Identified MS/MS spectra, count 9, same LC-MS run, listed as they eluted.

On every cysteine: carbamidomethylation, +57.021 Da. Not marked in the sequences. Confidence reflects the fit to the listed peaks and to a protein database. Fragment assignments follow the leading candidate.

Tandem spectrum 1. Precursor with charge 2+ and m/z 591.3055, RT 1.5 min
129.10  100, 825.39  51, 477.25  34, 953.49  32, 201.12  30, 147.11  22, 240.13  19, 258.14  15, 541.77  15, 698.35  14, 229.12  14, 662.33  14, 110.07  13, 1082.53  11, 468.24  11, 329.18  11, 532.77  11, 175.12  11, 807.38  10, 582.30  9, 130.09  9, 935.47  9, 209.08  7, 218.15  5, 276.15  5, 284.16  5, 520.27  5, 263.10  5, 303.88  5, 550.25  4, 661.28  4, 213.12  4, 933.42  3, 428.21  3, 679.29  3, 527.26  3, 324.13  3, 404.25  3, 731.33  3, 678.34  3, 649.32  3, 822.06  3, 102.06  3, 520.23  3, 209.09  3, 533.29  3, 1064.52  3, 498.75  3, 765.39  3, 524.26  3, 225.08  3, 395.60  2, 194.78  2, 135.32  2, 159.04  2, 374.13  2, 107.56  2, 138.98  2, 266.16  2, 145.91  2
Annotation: y1 = 147.11; y2 = 276.15; y3 = 404.25; y4 = 533.29; y5 = 662.33; y6 = 825.39; y7 = 953.49; y7(2+) = 477.25; y8 = 1082.53; y8(2+) = 541.77; b2 = 229.12; b4 = 520.27; b5 = 649.32; y1-18 = 129.10; y1-17 = 130.09; y2-18 = 258.14; y6-18 = 807.38; y7-18(2+) = 468.24; y8-18 = 1064.52; y8-18(2+) = 532.77; a2 = 201.12; prec-18(2+) = 582.30; internal EKYE = 550.25; imm(E) = 102.06
First choice: VEKYEEKEK (confidence 99%)

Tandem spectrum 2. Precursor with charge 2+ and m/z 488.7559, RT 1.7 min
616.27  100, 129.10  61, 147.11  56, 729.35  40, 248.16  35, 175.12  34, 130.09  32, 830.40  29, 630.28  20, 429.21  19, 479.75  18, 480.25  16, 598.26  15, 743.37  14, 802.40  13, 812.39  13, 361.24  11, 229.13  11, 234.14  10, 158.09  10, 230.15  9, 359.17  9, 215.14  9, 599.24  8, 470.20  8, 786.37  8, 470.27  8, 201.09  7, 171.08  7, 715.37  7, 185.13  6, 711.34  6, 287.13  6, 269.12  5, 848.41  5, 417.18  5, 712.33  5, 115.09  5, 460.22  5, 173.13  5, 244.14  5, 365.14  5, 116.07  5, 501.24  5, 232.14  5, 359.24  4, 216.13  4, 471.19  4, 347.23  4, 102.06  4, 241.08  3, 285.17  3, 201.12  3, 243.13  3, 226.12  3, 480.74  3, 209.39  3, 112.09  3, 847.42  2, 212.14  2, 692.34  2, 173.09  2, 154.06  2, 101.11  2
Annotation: y1 = 147.11; y2 = 248.16; y3 = 361.24; y6 = 692.34; b2 = 285.17; b4 = 501.24; b5 = 616.27; b6 = 729.35; b7 = 830.40; y1-18 = 129.10; y1-17 = 130.09; y2-18 = 230.15; b5-18 = 598.26; b5-17 = 599.24; b6-18 = 711.34; b6-17 = 712.33; b7-18 = 812.39; a7 = 802.40; prec-18(2+) = 479.75; internal IT = 215.14; imm(K) = 101.11; imm(E) = 102.06; imm(R-17) = 112.09
First choice: QRESDITK (confidence 99%)

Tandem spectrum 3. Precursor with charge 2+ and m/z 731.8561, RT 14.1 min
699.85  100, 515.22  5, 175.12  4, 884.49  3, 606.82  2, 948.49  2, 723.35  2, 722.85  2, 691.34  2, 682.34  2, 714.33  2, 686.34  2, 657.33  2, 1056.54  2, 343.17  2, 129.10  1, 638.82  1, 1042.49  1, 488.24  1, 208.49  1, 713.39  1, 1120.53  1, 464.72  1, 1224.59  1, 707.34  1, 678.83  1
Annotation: y1 = 175.12; y6 = 707.34; y8 = 948.49; y10 = 1120.53; y11(2+) = 638.82; b3 = 343.17; b5 = 515.22; b10 = 1042.49; y8-64 = 884.49; y10-64 = 1056.54; y11-64(2+) = 606.82; b12-64 = 1224.59; prec-64(2+) = 699.85; prec-18(2+) = 722.85; prec-17(2+) = 723.35
First choice: GERGDLQSQAM(ox)VR (confidence 90%)

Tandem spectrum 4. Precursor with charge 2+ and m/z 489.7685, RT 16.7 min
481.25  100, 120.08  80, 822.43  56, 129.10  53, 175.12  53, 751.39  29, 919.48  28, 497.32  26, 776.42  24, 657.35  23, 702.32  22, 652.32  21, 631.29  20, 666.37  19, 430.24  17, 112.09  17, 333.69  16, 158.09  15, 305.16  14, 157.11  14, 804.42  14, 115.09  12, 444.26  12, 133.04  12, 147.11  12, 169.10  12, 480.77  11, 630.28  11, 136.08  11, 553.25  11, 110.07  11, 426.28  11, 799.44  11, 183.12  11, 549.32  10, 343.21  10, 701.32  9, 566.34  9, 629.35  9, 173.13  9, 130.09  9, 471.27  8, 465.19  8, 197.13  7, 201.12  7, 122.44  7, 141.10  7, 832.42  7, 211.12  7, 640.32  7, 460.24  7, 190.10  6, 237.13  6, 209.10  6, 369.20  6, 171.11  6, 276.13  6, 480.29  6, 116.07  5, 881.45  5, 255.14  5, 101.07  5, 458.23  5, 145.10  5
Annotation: y1 = 175.12; y4 = 553.25; y5 = 652.32; y6 = 751.39; y7 = 822.43; b4 = 426.28; b5 = 497.32; b6 = 657.35; b7 = 804.42; y1-18 = 157.11; y1-17 = 158.09; y2-17 = 305.16; y3-17 = 465.19; b2-17 = 211.12; b5-17 = 480.29; b6-17 = 640.32; a6 = 629.35; a7 = 776.42; prec-18(2+) = 480.77; prec-17(2+) = 481.25; internal AV = 171.11; imm(R-17) = 112.09; imm(F) = 120.08; imm(C(cam)) = 133.04
First choice: RAVVACFR (confidence 99%)

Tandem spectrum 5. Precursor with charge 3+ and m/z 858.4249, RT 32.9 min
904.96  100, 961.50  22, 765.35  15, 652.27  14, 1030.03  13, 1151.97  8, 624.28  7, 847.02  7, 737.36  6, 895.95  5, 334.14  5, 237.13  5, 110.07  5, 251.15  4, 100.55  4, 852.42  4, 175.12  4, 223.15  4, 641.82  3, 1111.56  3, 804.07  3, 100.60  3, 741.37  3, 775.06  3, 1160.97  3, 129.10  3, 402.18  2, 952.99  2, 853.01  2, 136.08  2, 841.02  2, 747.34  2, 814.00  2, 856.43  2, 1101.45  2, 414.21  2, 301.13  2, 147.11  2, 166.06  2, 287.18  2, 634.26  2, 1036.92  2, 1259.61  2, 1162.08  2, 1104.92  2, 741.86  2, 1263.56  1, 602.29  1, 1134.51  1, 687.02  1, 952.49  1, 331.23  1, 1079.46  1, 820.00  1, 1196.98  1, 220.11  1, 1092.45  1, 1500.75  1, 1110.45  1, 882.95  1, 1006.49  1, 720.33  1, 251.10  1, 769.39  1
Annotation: y1 = 175.12; y4(2+) = 287.18; y11(2+) = 641.82; y13(2+) = 741.86; y15(2+) = 856.43; y16(2+) = 904.96; y17(2+) = 961.50; y18(2+) = 1030.03; y19(2+) = 1111.56; y19(3+) = 741.37; y20(2+) = 1162.08; y20(3+) = 775.06; y21(3+) = 804.07; b2 = 251.10; b5 = 652.27; b6 = 765.35; y8-17 = 1006.49; y16-18(2+) = 895.95; y17-18(2+) = 952.49; y17-17(2+) = 952.99; b3-18 = 334.14; b5-18 = 634.26; b6-18 = 747.34; a5 = 624.28; a6 = 737.36; prec-18(3+) = 852.42; internal HI-28 = 223.15; internal HI = 251.15; internal YH = 301.13; internal TYH = 402.18; internal YHI = 414.21; imm(H) = 110.07; imm(Y) = 136.08
First choice: YSTYHIPTKAEASTSYAELRER (confidence 90%)

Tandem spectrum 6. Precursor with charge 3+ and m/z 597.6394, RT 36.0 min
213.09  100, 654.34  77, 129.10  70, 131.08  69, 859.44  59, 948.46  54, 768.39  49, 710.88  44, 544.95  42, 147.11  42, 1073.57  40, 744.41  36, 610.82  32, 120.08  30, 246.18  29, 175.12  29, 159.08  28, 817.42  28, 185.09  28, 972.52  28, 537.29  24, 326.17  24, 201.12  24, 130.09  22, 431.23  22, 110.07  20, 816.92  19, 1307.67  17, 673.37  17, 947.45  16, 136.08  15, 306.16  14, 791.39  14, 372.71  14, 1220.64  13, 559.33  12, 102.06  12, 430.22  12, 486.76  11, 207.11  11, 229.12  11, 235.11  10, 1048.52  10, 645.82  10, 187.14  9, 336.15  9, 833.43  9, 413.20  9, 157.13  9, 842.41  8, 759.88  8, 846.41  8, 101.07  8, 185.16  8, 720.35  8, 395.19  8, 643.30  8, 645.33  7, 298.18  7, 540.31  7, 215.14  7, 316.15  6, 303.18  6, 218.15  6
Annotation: y1 = 175.12; y2 = 303.18; y3 = 431.23; y4 = 559.33; y5 = 673.37; y6 = 744.41; y6(2+) = 372.71; y7 = 859.44; y7(2+) = 430.22; y8 = 972.52; y8(2+) = 486.76; y9 = 1073.57; y9(2+) = 537.29; y10 = 1220.64; y10(2+) = 610.82; y11 = 1307.67; y11(2+) = 654.34; y12(2+) = 710.88; y13(2+) = 768.39; y14(2+) = 816.92; y14(3+) = 544.95; b2 = 159.08; y7-17 = 842.41; y11-18(2+) = 645.33; y11-17(2+) = 645.82; y13-17(2+) = 759.88; a2 = 131.08; internal PD-28 = 185.09; internal TI-28 = 187.14; internal IS = 201.12; internal SF-28 = 207.11; internal PD = 213.09; internal TI = 215.14; internal DI = 229.12; internal SF = 235.11; internal DIS = 316.15; internal PDI = 326.17; internal SFT = 336.15; internal PDIS = 413.20; imm(Q) = 101.07; imm(F) = 120.08; y14(2+) 13C = 817.42
First choice: SAPDISFTIDANKQQR (confidence 99%)

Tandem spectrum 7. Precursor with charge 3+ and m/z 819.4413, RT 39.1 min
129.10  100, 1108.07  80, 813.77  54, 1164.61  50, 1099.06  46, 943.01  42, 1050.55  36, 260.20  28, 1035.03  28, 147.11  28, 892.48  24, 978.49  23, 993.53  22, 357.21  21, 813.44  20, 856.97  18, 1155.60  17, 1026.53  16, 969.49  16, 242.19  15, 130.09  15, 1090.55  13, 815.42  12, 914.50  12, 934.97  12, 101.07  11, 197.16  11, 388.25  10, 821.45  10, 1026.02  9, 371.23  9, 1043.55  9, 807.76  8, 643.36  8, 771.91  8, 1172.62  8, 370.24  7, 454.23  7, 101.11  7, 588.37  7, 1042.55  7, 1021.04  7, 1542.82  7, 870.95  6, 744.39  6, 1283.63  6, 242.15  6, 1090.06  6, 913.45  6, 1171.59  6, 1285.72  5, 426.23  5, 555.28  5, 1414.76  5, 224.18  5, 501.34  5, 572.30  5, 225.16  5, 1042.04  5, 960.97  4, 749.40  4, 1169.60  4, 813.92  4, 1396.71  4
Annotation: y1 = 147.11; y2 = 260.20; y3 = 388.25; y4 = 501.34; y5 = 588.37; y10 = 1172.62; y11 = 1285.72; y11(2+) = 643.36; y12 = 1414.76; y13 = 1542.82; y13(2+) = 771.91; y14(2+) = 821.45; y15(2+) = 856.97; y16(2+) = 892.48; y17(2+) = 943.01; y18(2+) = 993.53; y19(2+) = 1050.55; y20(2+) = 1108.07; y21(2+) = 1164.61; b2 = 242.19; b3 = 357.21; b5 = 572.30; b7 = 744.39; b8 = 815.42; b9 = 914.50; b10 = 1042.55; b11 = 1171.59; b14(2+) = 749.40; b15(2+) = 813.92; b16(2+) = 870.95; b17(2+) = 934.97; b18(2+) = 978.49; b19(2+) = 1035.03; b20(2+) = 1099.06; b21(2+) = 1155.60; y1-18 = 129.10; y1-17 = 130.09; y3-18 = 370.24; y3-17 = 371.23; y19-17(2+) = 1042.04; b2-18 = 224.18; b2-17 = 225.16; b4-17 = 454.23; b5-17 = 555.28; b18-18(2+) = 969.49; b19-18(2+) = 1026.02; b19-17(2+) = 1026.53; b20-18(2+) = 1090.06; b20-17(2+) = 1090.55; a1 = 101.11; prec-18(3+) = 813.44; prec-17(3+) = 813.77; internal LQ = 242.15; imm(Q) = 101.07; b10 13C = 1043.55
First choice: KLDNTTAAVQELGRENQSLQIK (confidence 99%)

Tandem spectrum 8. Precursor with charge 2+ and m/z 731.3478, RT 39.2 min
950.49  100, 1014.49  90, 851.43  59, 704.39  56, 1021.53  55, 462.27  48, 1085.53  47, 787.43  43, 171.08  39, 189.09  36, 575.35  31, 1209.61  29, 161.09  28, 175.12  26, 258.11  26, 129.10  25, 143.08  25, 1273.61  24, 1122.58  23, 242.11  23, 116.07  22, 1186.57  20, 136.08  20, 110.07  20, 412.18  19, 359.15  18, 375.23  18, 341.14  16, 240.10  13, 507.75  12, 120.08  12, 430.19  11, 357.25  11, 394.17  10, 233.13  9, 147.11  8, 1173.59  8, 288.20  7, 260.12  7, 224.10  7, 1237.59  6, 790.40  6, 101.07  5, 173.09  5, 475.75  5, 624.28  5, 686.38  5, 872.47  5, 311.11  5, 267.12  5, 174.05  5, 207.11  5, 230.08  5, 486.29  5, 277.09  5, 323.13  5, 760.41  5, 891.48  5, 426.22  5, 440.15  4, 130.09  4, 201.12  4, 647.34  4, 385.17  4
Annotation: y1 = 175.12; y2 = 288.20; y3 = 375.23; y4 = 462.27; y5 = 575.35; y6 = 704.39; y7 = 851.43; y7(2+) = 426.22; y8 = 1014.49; y8(2+) = 507.75; y9 = 1085.53; y10 = 1186.57; y11 = 1273.61; b2 = 189.09; y6-18 = 686.38; y7-64 = 787.43; y8-64 = 950.49; y8-64(2+) = 475.75; y9-64 = 1021.53; y10-64 = 1122.58; y11-64 = 1209.61; b2-18 = 171.08; b3-18 = 258.11; b4-18 = 359.15; b5-18 = 430.19; a2 = 161.09; internal TA = 173.09; internal LS = 201.12; internal STA-18 = 242.11; internal STA = 260.12; internal M(ox)E = 277.09; internal YM(ox) = 311.11; internal YM(ox)E = 440.15; imm(Y) = 136.08
First choice: STSTAYM(ox)ELSSLR (confidence 99%)

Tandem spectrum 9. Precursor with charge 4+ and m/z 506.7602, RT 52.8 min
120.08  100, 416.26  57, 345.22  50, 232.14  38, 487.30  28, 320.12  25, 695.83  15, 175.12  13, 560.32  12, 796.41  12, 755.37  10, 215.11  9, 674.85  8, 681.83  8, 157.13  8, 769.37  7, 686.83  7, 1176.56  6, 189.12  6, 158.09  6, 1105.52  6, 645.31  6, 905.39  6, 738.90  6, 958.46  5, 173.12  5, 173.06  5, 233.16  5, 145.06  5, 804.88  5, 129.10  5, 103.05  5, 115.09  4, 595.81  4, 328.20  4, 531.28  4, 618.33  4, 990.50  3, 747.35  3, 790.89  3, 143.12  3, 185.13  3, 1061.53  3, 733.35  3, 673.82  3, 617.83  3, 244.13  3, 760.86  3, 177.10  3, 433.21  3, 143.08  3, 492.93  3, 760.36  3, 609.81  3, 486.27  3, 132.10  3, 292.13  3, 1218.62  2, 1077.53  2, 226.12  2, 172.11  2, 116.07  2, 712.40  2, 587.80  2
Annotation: y1 = 175.12; y2 = 232.14; y3 = 345.22; y3(2+) = 173.12; y4 = 416.26; y5 = 487.30; y10(2+) = 560.32; y11(2+) = 617.83; y12(2+) = 674.85; y13(2+) = 738.90; y13(3+) = 492.93; y14(2+) = 796.41; y14(3+) = 531.28; b2 = 173.06; b3 = 320.12; b4 = 433.21; b8 = 905.39; b10(2+) = 587.80; b11(2+) = 645.31; b12(2+) = 695.83; b13(2+) = 769.37; b14(2+) = 804.88; y1-17 = 158.09; y2-17 = 215.11; y3-17 = 328.20; b12-18(2+) = 686.83; b13-18(2+) = 760.36; b13-17(2+) = 760.86; a2 = 145.06; a3 = 292.13; internal AA-28 = 115.09; internal AA = 143.08; internal AL-28 = 157.13; internal AL = 185.13; internal DK = 244.13; internal LRDT = 486.27; imm(F) = 120.08; y11(2+) 13C = 618.33
First choice: DGFIDKNDLRDTFAALGR (confidence 99%)

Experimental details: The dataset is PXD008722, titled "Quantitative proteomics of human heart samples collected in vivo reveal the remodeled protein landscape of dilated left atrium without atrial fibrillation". Organism(s): Homo sapiens. Experimental condition: material: right atrium biopsy; clinical group: mitral valve regurgitation; fraction: 2. Digest: trypsin. Note that the data were acquired on Q Exactive with HCD fragmentation.